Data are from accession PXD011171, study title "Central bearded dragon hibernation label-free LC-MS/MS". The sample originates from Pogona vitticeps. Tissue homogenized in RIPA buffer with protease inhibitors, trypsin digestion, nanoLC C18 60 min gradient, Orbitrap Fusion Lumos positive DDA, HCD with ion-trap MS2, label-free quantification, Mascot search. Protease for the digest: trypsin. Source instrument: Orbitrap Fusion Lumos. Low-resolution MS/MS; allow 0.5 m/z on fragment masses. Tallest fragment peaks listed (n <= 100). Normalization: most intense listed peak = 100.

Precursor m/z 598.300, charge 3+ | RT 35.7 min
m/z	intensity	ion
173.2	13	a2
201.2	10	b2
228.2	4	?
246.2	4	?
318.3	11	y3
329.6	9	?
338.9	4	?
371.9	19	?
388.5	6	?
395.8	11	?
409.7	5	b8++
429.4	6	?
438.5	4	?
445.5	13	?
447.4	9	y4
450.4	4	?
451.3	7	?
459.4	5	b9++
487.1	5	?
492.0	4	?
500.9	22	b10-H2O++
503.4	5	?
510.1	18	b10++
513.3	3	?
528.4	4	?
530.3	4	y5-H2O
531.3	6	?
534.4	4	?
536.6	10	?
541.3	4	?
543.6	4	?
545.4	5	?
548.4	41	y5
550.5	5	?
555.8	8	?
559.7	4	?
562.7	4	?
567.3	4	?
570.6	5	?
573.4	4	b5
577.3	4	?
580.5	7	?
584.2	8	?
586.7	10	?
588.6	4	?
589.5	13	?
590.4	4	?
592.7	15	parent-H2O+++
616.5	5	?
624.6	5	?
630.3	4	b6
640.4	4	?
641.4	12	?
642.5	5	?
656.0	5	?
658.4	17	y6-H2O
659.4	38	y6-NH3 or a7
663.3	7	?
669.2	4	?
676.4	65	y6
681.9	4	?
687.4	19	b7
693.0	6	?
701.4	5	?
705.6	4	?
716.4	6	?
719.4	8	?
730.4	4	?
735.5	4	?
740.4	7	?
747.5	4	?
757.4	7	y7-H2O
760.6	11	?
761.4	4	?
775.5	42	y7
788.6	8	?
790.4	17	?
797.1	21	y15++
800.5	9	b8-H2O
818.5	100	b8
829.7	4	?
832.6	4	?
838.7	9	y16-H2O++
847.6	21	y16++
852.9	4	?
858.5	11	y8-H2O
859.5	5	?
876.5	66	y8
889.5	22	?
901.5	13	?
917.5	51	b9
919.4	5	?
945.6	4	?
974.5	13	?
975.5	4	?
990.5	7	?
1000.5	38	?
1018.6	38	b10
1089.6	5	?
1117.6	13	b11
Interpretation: VTSREGGMVTVQTENGK (99%)
Mods: none
Monoisotopic mass: 1791.8785 Da
Intensity explained: 59%
Observed mass: 1791.878 Da
Order not fixed by the main ion series: S3-E5, N15-K17